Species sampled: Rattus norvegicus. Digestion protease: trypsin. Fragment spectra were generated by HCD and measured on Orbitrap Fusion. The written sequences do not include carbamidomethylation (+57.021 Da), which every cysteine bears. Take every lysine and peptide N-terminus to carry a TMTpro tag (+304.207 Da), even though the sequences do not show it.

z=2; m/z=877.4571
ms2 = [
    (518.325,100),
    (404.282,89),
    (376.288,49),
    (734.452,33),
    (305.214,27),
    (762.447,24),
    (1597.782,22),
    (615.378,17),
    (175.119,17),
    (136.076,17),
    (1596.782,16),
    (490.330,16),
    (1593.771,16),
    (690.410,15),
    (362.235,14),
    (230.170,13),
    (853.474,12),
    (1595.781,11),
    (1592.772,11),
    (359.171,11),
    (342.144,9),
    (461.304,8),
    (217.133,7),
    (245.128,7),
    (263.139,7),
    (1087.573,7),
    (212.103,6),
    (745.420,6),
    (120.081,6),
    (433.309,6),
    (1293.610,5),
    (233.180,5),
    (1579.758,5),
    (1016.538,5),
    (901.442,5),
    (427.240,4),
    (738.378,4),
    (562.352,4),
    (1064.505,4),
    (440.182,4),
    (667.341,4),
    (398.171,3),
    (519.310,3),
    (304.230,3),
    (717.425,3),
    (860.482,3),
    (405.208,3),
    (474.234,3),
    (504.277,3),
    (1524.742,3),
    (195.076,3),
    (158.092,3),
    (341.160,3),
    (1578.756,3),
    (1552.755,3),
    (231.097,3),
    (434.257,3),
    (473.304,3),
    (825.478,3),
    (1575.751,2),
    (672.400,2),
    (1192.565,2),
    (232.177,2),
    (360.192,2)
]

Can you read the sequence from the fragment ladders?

The precursor appears at m/z 877.4571 with charge 2+; its neutral mass is 1752.900 Da.

Beginning at water plus a proton (19.018), read the y ions from the C-terminus:
y1 175.119: +156.101 = R
y3 405.208: +230.089 = maybe E + T, or M + V; order not shown
y4 504.277: +99.069 = V
y5 667.341: +163.064 = Y
y6 738.378: +71.037 = A
y7 901.442: +163.064 = Y
y8 1064.505: +163.063 = Y
y9 1192.565: +128.060 = Q
y10 1293.610: +101.045 = T
From the last y ion to the whole peptide (MH+): 460.30 = maybe R, or G + V, after taking off the terminal +304.21; order not shown

The b ladder begins at 1.007 (a proton) and is read from the N-terminus:
b1 362.235: +361.228 = G with the terminal +304.21
b2 461.304: +99.069 = V
b3 562.352: +101.048 = T
b4 690.410: +128.058 = Q
b5 853.474: +163.064 = Y
b6 1016.538: +163.064 = Y
b7 1087.573: +71.035 = A

What the steps support is GVTQYYAYV{230.089}R; they leave the rest open.

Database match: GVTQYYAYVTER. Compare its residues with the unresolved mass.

230.089: TE, 230.090 by calculation
Whole peptide: calculated 1752.901 Da, measured 1752.900.

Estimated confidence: 99%
Fragment annotation: 136.076 (immonium Y), 158.092 (y1-NH3), 175.119 (y1), 305.214 (tag ion), 362.235 (b1), 405.208 (y3), 433.309 (a2), 461.304 (b2), 504.277 (y4), 562.352 (b3), 667.341 (y5), 672.400 (b4-H2O), 690.410 (b4), 738.378 (y6), 825.478 (a5), 853.474 (b5), 901.442 (y7), 1016.538 (b6), 1064.505 (y8), 1087.573 (b7), 1192.565 (y9), 1293.610 (y10)